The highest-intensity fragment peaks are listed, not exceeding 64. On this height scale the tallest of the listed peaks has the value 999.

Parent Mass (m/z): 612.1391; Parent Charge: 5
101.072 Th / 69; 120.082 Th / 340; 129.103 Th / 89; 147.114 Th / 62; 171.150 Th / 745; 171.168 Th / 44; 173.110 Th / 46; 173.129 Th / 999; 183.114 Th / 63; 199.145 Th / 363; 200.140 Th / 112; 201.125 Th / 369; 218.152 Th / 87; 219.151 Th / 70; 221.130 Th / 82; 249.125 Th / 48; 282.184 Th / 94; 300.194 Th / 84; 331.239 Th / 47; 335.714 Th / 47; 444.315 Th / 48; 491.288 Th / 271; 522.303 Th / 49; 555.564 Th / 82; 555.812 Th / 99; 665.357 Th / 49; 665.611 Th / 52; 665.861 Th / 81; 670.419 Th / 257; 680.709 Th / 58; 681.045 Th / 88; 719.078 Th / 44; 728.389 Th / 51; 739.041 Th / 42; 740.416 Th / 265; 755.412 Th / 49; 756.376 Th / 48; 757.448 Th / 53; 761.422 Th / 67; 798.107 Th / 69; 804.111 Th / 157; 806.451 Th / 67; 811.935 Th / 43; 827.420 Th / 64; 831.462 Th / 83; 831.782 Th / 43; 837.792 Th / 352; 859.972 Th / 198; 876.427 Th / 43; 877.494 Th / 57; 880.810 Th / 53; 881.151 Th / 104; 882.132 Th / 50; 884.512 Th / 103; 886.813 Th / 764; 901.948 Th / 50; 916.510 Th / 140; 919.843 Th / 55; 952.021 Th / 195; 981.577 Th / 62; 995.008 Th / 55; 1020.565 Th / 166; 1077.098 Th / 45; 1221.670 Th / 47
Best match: VVTVFTEQIHALGPATRHENVSPELLAK [very high, 99%]
PTMs: none; Formula: C137H222N38O41; Share of listed intensity explained: 64%; Cleavages seen: 17 of 27; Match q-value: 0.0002; Precursor neutral mass: 3055.659 Da
Matched peaks:
101.072	imm. Q
120.082	imm. F
129.103	y1-18
147.114	y1
171.150	a2
199.145	b2
200.140	y2-18
201.125	y2-17
218.152	y2
221.130	internal-FT-28
249.125	internal-FT
282.184	b3-18
300.194	b3
331.239	y3
335.714	y6^2
444.315	y4
670.419	y6
680.709	y19^3
681.045	y19^3 13C
740.416	y7-17
757.448	y7
804.111	y22^3
831.462	y15^2
837.792	y23^3
859.972	y16^2
886.813	y24^3
916.510	y17^2
919.843	y25^3
952.021	y18^2
1020.565	y19^2
1077.098	y20^2

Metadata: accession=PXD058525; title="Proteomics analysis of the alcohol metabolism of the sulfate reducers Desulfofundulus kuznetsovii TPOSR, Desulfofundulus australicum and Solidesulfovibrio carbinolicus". Recorded for this sample: material: cells; genotype: wild type; treatment: electron donor: ethanol; dose: 20 mM; medium: sulfate basal medium with cobalt and vitamin B12; time: mid-exponential phase. Proteins were cut into peptides with trypsin. Instrument and fragmentation method: Orbitrap Exploris 480, HCD.